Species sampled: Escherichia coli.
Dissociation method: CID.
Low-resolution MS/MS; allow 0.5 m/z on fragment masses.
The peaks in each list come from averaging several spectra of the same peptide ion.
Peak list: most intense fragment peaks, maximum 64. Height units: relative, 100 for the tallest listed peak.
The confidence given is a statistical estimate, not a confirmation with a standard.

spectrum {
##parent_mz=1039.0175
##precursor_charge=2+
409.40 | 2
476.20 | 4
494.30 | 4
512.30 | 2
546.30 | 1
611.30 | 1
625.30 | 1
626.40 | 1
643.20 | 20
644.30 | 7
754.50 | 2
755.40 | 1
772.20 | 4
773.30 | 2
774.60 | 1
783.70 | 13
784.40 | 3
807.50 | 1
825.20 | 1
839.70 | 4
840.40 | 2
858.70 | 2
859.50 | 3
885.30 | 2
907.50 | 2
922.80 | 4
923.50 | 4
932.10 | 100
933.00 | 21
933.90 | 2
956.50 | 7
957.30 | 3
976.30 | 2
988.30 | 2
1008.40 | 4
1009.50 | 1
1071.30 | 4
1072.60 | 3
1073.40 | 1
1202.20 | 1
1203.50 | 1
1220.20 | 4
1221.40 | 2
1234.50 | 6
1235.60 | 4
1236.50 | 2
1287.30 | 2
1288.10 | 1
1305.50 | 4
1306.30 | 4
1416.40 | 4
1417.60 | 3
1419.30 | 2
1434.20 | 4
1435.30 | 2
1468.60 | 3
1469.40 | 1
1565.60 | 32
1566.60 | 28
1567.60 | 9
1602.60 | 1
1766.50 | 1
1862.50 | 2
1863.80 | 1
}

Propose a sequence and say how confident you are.
TLPSLPYAYDALEPHFDK (0.99)

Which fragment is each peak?
b5-H2O 494.30; y5 643.20; y5 iso1 644.30; y6 772.20; y6 iso1 773.30; y13++ 783.70; y14++ 839.70; y7 885.30; y16-H2O++ 922.80; y16++ 932.10; y8 956.50; y9 1071.30; y10 1234.50; y10 iso1 1235.60; y12 1468.60; y12 iso1 1469.40; y13 1565.60; y13 iso1 1566.60

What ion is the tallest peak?
The ion y16++ accounts for m/z 932.10: the last 16 residues (PSLPYAYDALEPHFDK), charge 2+.

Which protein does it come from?
Superoxide dismutase [Mn] (sodA, P00448), residues 4 to 21.

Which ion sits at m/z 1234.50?
m/z 1234.50 is y10: the last 10 residues (YDALEPHFDK), charge 1+.